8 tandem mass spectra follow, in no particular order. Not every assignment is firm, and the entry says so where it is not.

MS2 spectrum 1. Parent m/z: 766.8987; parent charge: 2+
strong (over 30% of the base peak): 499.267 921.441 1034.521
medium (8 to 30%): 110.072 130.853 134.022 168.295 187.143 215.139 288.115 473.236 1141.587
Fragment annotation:
921.441 → y_8
1034.521 → y_9
215.139 → b_2
499.267 → b_4
187.143 → a_2
110.072 → imm. H
Candidate peptides: {"TIFHIAEKGETMR": "90%"}
Chemical formula: C67H109N19O20S

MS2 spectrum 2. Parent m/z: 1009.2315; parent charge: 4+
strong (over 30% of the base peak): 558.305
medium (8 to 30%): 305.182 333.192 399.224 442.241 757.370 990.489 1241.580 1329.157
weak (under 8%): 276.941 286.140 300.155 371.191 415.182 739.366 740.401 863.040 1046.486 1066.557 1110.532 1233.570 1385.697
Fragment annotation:
333.192 → y_2
558.305 → y_4
1110.532 → y_9
1241.580 → y_10
399.224 → b_4
757.370 → b_7
739.366 → b_7-H2O
286.140 → internal GLD
415.182 → internal GLDE
Candidate peptides: {"LGLDETQILTAAQM(ox)ADRLDYDSVWAMDHSNVPQWK": "45%", "LGLDETQILTAAQMADRLDYDSVWAM(ox)DHSNVPQWK": "15%"}

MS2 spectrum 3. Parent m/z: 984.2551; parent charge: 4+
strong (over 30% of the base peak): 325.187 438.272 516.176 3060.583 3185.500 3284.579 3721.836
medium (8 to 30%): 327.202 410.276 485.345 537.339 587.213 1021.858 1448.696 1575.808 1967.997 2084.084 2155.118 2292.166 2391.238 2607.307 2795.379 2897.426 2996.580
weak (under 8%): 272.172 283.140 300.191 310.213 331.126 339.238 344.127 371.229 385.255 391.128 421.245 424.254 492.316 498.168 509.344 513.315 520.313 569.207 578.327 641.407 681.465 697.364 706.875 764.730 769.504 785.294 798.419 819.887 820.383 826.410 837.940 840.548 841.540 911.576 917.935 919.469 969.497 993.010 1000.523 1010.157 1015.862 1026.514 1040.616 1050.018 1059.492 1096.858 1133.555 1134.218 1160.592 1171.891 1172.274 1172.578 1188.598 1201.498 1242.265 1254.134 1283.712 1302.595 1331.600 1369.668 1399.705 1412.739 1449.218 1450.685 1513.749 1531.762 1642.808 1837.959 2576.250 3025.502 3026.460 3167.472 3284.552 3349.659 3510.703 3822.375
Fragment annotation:
272.172 → y_2
385.255 → y_3
513.315 → y_4
641.407 → y_5
769.504 → y_6
840.548 → y_7
911.576 → y_8
1040.616 → y_9
1283.712 → y_11
1412.739 → y_12
706.875 → y_12 2+
1575.808 → y_13
837.940 → y_14 2+
1837.959 → y_15
919.469 → y_15 2+
993.010 → y_16 2+
2084.084 → y_17
2155.118 → y_18
2292.166 → y_19
764.730 → y_19 3+
2391.238 → y_20
2607.307 → y_22
1369.668 → y_23 2+
2795.379 → y_24
1448.696 → y_25 2+
3025.502 → y_26
3185.500 → y_27
3284.579 → y_28
3721.836 → y_32
310.213 → b_3
537.339 → b_5
1642.808 → b_15
1967.997 → y_16-NH3
3167.472 → y_27-H2O
520.313 → b_5-NH3
509.344 → a_5
325.187 → internal PIN
327.202 → internal NLV
391.128 → internal C(cam)ET
438.272 → internal IPIN
697.364 → internal PINLVC(cam)
Candidate peptides: {"VIPINLVC(cam)ETGMTDVHAVFYVYENEEAAKKQLPR": "99%"}
Chemical formula: C176H277N45O53S2

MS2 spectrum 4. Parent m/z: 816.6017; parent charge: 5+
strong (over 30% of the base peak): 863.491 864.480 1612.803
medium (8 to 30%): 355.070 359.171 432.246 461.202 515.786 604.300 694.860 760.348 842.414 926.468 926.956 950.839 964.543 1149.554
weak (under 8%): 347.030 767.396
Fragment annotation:
863.491 → y_8
432.246 → y_8 2+
964.543 → y_9
1612.803 → y_15
842.414 → y_16 2+
926.468 → y_18 2+
760.348 → b_8
1149.554 → b_11
359.171 → internal PFN
461.202 → internal PTFD
Candidate peptides: {"EIGTSSGQFELFVTTANSPFNPAAPTFDSTTPANAHVVR": "60%"}

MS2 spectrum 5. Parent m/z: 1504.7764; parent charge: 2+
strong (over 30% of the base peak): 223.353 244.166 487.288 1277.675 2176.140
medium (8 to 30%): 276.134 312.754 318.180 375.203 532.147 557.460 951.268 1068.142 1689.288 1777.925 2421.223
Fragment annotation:
244.166 → y_2
487.288 → y_5
1277.675 → y_12
318.180 → b_3
276.134 → internal GFA
375.203 → internal GFAV
Candidate peptides: {"IGFAVTGTSPSDVASLIDSNTEFVIGSVPK": "60%"}

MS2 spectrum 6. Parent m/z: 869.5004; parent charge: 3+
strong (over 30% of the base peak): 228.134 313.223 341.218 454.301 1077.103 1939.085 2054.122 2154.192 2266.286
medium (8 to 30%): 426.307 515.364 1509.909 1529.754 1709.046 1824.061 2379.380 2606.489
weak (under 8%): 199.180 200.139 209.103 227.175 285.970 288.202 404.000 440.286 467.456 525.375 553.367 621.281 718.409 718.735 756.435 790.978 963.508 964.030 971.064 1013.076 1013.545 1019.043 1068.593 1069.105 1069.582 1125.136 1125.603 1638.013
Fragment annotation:
515.364 → y_4
1509.909 → y_13
1638.013 → y_14
1709.046 → y_15
1824.061 → y_16
1939.085 → y_17
2054.122 → y_18
1077.103 → y_19 2+
2266.286 → y_20
2379.380 → y_21
228.134 → b_3
341.218 → b_4
454.301 → b_5
553.367 → b_6
1019.043 → y_18-NH3 2+
1068.593 → y_19-NH3 2+
1125.136 → y_20-NH3 2+
200.139 → a_3
313.223 → a_4
426.307 → a_5
525.375 → a_6
2606.489 → precursor
199.180 → internal II-CO
227.175 → internal II
Candidate peptides: {"GGIIIVDDDAKPIGIITERDIVRK": "90%"}
Chemical formula: C115H200N32O36

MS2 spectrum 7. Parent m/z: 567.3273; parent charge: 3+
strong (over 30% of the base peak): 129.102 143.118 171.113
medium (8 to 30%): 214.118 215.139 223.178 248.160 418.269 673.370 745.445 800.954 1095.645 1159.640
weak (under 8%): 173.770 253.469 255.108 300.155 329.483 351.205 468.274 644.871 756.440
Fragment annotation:
248.160 → y_2
418.269 → y_4
745.445 → y_7
1159.640 → y_11
800.954 → y_15 2+
171.113 → b_2
300.155 → b_3
129.102 → y_1-H2O
1095.645 → y_11-CH4SO
143.118 → a_2
215.139 → internal IT
Candidate peptides: {"VAEIKGPLM(ox)VIDGITK": "90%"}
Chemical formula: C76H134N18O23S

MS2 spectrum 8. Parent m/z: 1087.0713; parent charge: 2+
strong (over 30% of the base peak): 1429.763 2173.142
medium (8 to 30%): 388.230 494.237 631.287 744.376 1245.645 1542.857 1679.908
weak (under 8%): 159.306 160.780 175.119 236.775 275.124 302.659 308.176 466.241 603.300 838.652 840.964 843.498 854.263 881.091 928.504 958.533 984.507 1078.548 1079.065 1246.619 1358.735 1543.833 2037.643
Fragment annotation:
175.119 → y_1
388.230 → y_3
843.498 → y_7
958.533 → y_8
1245.645 → y_11
1358.735 → y_12
1429.763 → y_13
1542.857 → y_14
1679.908 → y_15
494.237 → b_5
631.287 → b_6
744.376 → b_7
928.504 → b_9
466.241 → a_5
603.300 → a_6
1078.548 → precursor-NH3 2+
2173.142 → precursor
275.124 → internal HH
Candidate peptides: {"GEGIHHIAITADDIVKDVNR": "90%"}
Chemical formula: C93H153N29O31

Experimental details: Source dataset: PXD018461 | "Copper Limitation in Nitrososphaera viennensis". The sample was taken from Nitrososphaera viennensis EN76. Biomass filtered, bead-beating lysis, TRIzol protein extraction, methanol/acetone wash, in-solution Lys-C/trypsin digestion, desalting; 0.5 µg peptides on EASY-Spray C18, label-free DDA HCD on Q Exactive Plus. Protease used: trypsin. Measurements were performed with Q Exactive Plus as the instrument. These are deconvoluted peaks, so an ion of higher charge, the precursor included, can appear at its 1+ m/z.